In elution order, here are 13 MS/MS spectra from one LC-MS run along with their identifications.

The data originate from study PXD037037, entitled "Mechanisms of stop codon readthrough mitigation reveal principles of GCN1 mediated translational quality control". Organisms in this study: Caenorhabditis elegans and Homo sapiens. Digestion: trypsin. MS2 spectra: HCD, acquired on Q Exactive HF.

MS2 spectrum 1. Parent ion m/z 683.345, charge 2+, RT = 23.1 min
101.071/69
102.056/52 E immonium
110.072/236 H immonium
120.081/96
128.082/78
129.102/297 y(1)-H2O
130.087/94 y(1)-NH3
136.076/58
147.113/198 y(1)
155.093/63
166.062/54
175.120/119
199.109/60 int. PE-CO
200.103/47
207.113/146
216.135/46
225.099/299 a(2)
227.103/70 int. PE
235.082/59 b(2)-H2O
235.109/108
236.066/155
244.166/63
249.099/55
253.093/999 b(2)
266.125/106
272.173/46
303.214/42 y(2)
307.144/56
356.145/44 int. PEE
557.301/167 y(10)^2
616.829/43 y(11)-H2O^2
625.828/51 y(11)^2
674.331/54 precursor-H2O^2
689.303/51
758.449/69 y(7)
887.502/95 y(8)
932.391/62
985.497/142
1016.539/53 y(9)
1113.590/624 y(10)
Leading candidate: DHPEEAAAIERK [0.99]
PTMs: none
Measured neutral mass: 1364.675 Da

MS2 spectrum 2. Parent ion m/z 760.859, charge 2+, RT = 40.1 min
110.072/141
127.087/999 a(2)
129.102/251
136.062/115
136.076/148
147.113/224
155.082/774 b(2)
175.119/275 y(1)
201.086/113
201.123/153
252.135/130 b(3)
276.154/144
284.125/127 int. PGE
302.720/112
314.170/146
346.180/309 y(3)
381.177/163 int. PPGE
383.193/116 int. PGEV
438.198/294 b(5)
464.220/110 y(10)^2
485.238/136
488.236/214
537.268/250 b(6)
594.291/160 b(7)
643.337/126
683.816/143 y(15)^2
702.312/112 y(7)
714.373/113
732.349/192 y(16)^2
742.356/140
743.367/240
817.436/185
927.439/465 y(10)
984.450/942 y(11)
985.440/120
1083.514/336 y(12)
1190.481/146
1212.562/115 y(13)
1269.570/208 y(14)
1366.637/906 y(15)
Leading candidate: GPPGEVGPAGPSGDNGR [0.99]
PTMs: none
Measured neutral mass: 1519.703 Da

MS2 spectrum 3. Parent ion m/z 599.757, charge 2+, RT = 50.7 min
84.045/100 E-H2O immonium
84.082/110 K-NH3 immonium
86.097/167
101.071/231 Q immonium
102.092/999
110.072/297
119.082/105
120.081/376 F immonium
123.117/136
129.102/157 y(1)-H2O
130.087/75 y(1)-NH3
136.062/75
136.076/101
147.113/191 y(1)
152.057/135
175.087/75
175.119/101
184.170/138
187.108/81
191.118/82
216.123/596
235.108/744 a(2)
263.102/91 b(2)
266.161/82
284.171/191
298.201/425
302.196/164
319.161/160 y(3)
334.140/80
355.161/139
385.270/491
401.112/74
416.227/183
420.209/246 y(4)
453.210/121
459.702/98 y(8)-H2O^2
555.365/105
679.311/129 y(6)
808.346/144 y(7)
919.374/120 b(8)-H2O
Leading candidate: DFQEC(cam)VTGDK [0.99]
PTMs: carbamidomethylation on C5
Measured neutral mass: 1197.499 Da

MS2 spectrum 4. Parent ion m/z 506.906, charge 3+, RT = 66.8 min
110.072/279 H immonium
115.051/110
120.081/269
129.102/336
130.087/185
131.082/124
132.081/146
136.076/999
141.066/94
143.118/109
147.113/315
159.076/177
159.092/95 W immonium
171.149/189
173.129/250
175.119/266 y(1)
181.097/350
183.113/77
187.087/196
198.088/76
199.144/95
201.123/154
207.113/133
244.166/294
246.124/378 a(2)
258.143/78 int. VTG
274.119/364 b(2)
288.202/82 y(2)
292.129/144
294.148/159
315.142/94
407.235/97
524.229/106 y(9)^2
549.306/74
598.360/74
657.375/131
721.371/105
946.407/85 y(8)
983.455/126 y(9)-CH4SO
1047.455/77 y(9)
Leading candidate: SWVVTGSDDM(ox)HIR [0.90]
PTMs: oxidation on M10
Measured neutral mass: 1517.696 Da

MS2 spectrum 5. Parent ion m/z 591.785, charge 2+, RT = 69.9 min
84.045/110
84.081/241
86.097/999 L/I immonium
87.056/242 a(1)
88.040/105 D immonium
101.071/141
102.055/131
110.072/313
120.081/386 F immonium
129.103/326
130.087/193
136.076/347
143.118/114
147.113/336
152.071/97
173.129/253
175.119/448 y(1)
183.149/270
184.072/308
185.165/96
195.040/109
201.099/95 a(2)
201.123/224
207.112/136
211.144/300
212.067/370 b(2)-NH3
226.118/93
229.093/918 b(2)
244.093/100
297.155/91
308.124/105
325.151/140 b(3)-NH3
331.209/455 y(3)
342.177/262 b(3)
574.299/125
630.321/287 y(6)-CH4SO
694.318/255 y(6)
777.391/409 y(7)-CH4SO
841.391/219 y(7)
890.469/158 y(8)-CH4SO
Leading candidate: NNLFTM(ox)DGVR [0.99]
PTMs: oxidation on M6
Measured neutral mass: 1181.555 Da

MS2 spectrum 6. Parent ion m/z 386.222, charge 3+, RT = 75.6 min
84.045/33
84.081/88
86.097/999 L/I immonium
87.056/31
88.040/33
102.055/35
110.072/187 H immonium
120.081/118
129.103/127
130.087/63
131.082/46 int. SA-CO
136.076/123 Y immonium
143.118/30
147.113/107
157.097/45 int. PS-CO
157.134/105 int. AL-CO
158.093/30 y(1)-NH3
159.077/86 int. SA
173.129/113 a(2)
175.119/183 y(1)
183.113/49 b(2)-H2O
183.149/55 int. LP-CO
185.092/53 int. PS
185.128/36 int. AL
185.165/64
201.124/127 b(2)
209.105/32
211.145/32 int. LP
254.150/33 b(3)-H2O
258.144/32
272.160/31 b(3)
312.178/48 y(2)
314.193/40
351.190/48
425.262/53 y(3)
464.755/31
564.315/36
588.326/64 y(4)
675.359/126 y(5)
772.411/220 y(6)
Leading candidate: ISALPSYIHR [0.99]
PTMs: none
Measured neutral mass: 1155.644 Da

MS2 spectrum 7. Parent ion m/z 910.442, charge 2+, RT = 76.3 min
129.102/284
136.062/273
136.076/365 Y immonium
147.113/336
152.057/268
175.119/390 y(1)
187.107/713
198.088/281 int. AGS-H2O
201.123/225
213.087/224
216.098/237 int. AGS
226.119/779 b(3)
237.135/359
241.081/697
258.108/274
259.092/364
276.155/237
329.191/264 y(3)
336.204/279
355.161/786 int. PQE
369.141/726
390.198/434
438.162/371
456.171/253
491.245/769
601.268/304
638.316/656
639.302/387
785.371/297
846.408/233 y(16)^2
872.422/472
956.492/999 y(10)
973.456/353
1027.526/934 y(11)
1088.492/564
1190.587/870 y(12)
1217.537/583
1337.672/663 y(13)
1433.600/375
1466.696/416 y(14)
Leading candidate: GAPQEFYAGSGQAVQGPR [0.99]
PTMs: none
Measured neutral mass: 1818.869 Da

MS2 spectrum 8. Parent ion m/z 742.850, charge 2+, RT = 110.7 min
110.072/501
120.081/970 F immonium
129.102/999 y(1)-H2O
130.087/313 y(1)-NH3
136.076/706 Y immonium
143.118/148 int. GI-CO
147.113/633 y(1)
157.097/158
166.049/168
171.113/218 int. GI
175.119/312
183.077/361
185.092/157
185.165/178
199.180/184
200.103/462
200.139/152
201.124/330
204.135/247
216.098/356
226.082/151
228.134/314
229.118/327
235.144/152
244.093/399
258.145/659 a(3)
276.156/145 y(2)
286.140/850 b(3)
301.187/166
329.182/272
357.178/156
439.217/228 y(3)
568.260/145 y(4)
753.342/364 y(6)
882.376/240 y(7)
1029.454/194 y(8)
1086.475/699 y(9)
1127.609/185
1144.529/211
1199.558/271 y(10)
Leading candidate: DGILGFEGQEYEK [0.99]
PTMs: none
Measured neutral mass: 1483.685 Da

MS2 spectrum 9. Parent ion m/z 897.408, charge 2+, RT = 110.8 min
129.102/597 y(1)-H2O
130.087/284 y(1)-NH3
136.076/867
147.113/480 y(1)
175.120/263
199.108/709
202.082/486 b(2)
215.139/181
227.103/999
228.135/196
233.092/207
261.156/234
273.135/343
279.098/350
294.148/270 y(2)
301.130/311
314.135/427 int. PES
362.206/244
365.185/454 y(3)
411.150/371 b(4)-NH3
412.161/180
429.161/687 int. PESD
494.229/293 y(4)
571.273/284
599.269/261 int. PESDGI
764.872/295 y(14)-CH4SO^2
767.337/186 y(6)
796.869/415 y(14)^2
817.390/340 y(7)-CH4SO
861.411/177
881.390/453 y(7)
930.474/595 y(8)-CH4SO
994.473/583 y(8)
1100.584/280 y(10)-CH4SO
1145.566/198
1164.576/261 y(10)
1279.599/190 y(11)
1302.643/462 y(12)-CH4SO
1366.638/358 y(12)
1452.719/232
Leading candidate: SNPESDGILNC(cam)LEAM(ox)K [0.99]
PTMs: carbamidomethylation on C11 and oxidation on M15
Measured neutral mass: 1792.801 Da

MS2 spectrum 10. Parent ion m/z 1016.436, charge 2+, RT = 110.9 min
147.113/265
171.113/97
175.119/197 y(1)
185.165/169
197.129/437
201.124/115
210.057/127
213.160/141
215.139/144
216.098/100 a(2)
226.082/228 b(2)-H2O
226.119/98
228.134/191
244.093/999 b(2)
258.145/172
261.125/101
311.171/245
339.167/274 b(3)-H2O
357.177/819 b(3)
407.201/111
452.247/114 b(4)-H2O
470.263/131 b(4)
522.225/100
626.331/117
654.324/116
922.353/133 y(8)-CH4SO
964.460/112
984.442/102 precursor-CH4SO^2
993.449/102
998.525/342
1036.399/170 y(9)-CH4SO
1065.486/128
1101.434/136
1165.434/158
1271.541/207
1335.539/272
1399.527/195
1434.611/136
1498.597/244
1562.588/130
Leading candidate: ENILYGLENGTDEDM(ox)M(ox)R [0.90]
PTMs: oxidation on M15 and oxidation on M16
Measured neutral mass: 2030.857 Da

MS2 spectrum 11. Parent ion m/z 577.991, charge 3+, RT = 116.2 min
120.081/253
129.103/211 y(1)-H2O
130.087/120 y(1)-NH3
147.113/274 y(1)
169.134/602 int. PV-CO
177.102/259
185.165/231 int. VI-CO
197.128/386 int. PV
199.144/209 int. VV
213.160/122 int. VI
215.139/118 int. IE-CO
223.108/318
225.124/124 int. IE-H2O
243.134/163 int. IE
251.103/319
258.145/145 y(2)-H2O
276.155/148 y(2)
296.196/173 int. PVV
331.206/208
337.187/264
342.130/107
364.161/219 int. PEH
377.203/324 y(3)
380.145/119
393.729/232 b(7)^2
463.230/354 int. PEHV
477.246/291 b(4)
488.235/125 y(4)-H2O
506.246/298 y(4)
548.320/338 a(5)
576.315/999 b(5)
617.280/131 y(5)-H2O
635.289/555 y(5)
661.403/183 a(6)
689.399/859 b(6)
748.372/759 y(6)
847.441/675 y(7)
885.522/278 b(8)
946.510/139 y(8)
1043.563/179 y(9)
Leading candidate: LPEHVIPVVIEETEK [0.99]
PTMs: none
Measured neutral mass: 1730.951 Da

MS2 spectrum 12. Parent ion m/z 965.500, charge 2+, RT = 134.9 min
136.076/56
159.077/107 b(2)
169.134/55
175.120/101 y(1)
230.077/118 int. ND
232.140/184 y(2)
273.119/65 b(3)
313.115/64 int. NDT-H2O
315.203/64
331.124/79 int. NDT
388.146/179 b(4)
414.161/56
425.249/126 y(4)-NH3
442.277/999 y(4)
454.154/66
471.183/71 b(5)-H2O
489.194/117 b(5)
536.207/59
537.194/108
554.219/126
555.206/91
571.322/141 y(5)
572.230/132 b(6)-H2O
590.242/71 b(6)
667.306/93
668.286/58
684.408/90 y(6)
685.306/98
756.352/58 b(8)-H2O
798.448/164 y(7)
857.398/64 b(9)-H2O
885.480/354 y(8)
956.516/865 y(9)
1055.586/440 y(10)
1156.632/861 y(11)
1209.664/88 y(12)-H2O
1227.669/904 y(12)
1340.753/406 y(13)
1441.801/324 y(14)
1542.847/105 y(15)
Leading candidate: SANDTTLATVASNLEPIGR [0.99]
PTMs: none
Measured neutral mass: 1928.985 Da

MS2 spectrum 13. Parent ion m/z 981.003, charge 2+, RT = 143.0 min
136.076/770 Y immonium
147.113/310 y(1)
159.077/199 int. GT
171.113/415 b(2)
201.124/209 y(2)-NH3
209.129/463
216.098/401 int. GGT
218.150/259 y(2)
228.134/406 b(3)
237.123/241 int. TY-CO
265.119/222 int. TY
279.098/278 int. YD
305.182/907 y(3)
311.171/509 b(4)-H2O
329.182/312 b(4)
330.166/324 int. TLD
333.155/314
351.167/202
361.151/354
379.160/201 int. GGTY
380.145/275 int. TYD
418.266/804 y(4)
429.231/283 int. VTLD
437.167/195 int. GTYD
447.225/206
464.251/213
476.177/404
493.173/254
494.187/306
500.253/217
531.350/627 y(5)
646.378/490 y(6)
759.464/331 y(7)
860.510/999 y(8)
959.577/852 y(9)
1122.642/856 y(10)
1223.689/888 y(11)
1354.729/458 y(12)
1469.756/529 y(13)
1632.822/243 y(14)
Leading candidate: IGGTYDMTYVTLDILSAK [0.99]
PTMs: none
Measured neutral mass: 1959.991 Da